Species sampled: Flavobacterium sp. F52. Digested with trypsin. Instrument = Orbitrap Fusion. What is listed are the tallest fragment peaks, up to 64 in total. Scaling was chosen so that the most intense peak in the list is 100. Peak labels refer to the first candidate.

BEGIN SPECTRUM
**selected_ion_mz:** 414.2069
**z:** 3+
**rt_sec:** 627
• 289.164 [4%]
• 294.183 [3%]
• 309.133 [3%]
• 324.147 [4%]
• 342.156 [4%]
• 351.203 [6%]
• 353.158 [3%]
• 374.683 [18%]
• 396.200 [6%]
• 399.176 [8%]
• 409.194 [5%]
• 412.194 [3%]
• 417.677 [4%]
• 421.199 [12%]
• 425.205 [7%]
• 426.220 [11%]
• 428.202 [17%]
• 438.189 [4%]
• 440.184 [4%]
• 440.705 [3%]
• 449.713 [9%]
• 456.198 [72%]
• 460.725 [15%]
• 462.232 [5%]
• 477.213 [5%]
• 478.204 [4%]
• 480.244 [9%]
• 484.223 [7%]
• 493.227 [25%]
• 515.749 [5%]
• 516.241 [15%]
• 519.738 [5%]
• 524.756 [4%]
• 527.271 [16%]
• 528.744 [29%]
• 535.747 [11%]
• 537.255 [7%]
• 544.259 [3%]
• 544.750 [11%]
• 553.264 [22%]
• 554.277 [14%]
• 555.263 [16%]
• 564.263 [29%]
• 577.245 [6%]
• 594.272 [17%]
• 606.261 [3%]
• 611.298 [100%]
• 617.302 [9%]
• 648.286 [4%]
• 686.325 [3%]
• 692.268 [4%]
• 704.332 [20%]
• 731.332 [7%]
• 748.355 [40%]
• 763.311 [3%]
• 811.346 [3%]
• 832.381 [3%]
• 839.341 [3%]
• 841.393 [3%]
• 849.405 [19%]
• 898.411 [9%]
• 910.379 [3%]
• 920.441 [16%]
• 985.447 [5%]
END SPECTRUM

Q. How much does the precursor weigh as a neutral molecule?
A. (m/z − 1.00728) × 3 = 1239.599 Da.

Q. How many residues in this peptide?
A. 12 residues in total.

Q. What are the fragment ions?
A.
| m/z | ion |
|---|---|
| 294.18 | y2 |
| 351.20 | y3 |
| 353.16 | int ASGH |
| 412.19 | y7-18^2 |
| 421.20 | y7^2 |
| 440.71 | y8-18^2 |
| 449.71 | y8^2 |
| 462.23 | y4-18 |
| 480.24 | y4 |
| 484.22 | y9-18^2 |
| 493.23 | y9^2 |
| 519.74 | y10-18^2 |
| 528.74 | y10^2 |
| 555.26 | y11-18^2 |
| 564.26 | y11^2 |
| 617.30 | y5 |
| 686.33 | y6-18 |
| 704.33 | y6 |
| 841.39 | y7 |
| 898.41 | y8 |
| 985.45 | y9 |

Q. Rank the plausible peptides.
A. LAASGHSHEGFK
Conf.: near certain, 99%

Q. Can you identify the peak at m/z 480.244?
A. m/z 480.244 is due to y4, that is, the last 4 residues (EGFK), charge 1+.

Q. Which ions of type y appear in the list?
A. y2, y3, y4, y5, y6, y7, y8, y9, y10 and y11.